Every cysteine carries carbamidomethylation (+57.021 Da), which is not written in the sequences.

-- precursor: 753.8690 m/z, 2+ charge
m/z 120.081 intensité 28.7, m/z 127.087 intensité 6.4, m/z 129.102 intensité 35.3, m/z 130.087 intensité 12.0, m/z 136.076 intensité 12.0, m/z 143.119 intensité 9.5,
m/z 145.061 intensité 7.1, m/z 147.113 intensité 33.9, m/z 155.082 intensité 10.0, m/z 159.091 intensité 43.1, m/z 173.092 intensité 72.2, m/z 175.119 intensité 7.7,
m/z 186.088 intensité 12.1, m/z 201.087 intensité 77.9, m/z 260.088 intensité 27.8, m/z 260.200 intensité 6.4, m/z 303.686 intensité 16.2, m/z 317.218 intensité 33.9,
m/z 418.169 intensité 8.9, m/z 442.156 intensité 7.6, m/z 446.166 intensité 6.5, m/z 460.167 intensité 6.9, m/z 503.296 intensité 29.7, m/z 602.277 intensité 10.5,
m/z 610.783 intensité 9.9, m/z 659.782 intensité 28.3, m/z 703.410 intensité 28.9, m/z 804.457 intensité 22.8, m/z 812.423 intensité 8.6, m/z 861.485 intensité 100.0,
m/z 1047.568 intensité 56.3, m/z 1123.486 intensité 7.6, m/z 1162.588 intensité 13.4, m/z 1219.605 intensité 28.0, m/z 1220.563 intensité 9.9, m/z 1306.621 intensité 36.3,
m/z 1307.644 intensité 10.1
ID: AESGDWGTSLWGLK
Match confidence: 0.65
Close rivals: AESGDWGTSLWGIK [0.30]
Precursor neutral mass: 1505.723 Da
Annotation (top candidate): {"y1-H2O": 129.102, "y1-NH3": 130.087, "internal SG": 145.061, "y1": 147.113, "imm. W": 159.091, "a2": 173.092, "b2": 201.087, "internal SGD": 260.088, "y2": 260.200, "y3": 317.218, "b5-H2O": 442.156, "internal SGDW": 446.166, "b5": 460.167, "y4": 503.296, "y6": 703.410, "y7": 804.457, "y8": 861.485, "y9": 1047.568, "y10": 1162.588, "y11": 1219.605, "y12": 1306.621}

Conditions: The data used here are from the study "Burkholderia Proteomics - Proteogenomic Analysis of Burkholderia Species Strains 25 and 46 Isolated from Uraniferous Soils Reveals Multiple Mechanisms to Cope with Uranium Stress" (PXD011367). This sample is of Burkholderia sp. H5.7(2011) origin. Experimental condition: strain: SRS-46; genome: SAMN08567954; material: cells; treatment: uranyl nitrate; dose: 1000 µM uranium; time: 1 day; medium: 4 M medium with 0.04% yeast extract. Enzymatic digestion was performed using trypsin. The mass spectrometer used for acquisition was Q Exactive.